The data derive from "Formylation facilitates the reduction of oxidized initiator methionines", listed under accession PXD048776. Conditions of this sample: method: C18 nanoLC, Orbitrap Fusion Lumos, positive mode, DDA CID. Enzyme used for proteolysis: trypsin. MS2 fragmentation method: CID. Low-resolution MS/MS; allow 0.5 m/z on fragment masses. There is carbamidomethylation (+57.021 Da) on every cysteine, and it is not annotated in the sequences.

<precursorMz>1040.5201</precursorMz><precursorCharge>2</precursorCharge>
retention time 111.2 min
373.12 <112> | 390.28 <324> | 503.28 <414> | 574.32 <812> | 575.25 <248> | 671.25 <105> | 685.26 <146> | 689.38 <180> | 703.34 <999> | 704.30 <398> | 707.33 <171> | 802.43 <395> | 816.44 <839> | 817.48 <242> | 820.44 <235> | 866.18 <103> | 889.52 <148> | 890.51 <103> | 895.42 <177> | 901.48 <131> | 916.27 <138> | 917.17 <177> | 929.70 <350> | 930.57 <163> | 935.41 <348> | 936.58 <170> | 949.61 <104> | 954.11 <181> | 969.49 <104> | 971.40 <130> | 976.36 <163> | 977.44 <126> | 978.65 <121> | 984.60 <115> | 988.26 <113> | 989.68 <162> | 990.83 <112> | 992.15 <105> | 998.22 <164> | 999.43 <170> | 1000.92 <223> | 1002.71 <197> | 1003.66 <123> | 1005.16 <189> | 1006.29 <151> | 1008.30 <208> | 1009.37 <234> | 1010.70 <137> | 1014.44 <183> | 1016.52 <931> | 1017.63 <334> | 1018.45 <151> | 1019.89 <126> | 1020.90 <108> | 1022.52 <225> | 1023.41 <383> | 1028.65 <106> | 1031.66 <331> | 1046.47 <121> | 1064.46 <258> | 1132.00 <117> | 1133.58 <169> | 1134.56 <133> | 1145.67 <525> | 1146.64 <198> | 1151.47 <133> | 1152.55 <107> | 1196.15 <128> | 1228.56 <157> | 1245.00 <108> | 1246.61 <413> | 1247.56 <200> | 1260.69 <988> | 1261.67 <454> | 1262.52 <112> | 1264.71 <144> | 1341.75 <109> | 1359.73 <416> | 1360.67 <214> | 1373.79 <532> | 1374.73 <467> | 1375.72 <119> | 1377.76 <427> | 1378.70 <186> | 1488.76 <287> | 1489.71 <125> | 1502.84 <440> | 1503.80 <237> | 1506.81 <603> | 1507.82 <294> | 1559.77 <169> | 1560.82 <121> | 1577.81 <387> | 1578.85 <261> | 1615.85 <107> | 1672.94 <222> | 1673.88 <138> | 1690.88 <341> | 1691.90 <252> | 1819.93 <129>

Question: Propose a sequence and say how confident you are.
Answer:
#1 TFSELELDESLLEALQDK 0.99

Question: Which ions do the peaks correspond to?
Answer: 390.28 y3 | 503.28 y4 | 574.32 y5 | 703.34 y6 | 816.44 y7 | 929.70 y8 | 1016.52 y9 | 1145.67 y10 | 1260.69 y11 | 1373.79 y12 | 1502.84 y13 | 1615.85 y14 | 707.33 b6 | 820.44 b7 | 935.41 b8 | 1064.46 b9 | 1151.47 b10 | 1264.71 b11 | 1377.76 b12 | 1506.81 b13 | 1577.81 b14 | 1690.88 b15 | 689.38 b6-H2O | 802.43 b7-H2O | 1046.47 b9-H2O | 1133.58 b10-H2O | 1246.61 b11-H2O | 1359.73 b12-H2O | 1488.76 b13-H2O | 1559.77 b14-H2O | 1672.94 b15-H2O | 1031.66 prec-H2O^2 | 575.25 y5+i | 704.30 y6+i | 817.48 y7+i | 930.57 y8+i | 936.58 b8+i | 1017.63 y9+i | 1134.56 b10-H2O+i | 1146.64 y10+i | 1152.55 b10+i | 1247.56 b11-H2O+i | 1261.67 y11+i | 1360.67 b12-H2O+i | 1374.73 y12+i | 1378.70 b12+i | 1489.71 b13-H2O+i | 1503.80 y13+i | 1507.82 b13+i | 1560.82 b14-H2O+i | 1578.85 b14+i | 1673.88 b15-H2O+i | 1691.90 b15+i